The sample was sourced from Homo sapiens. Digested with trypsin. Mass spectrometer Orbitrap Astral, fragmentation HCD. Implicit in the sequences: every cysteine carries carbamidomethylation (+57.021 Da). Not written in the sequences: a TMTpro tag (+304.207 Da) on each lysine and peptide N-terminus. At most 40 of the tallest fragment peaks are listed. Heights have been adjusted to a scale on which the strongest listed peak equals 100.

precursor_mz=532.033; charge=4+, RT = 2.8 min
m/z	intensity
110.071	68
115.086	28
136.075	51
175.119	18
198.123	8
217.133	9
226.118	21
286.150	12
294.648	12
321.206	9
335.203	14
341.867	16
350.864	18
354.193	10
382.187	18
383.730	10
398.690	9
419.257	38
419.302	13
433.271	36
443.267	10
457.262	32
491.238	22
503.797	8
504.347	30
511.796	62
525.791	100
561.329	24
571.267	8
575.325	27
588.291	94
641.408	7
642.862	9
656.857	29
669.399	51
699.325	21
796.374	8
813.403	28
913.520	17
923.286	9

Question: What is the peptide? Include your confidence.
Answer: QVHPFHVYPQPGMQR (very strong, 99%)

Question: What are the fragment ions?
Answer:
- imm. H, 110.071
- imm. Y, 136.075
- y1, 175.119
- int. PQ-28, 198.123
- int. PQ, 226.118
- y2-17, 286.150
- y5^2+, 294.648
- b3^2+, 335.203
- b6^3+, 350.864
- int. HPF, 382.187
- b4^2+, 383.730
- y7-17^2+, 398.690
- b1, 433.271
- b5^2+, 457.262
- y4, 491.238
- a2, 504.347
- b6^2+, 525.791
- y5-17, 571.267
- b7^2+, 575.325
- y5, 588.291
- a3, 641.408
- b8^2+, 656.857
- b3, 669.399
- y6-17, 699.325
- y7-17, 796.374
- y7, 813.403
- b5, 913.520

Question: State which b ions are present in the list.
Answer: b1, b3, b4, b5, b6, b7 and b8.

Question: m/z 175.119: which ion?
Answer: Ion: y1. m/z: 175.119. Corresponds to the last residue (R), charge 1+.

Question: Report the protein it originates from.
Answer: BAG family molecular chaperone regulator 3 (BAG3, O95817), residues 107 to 121.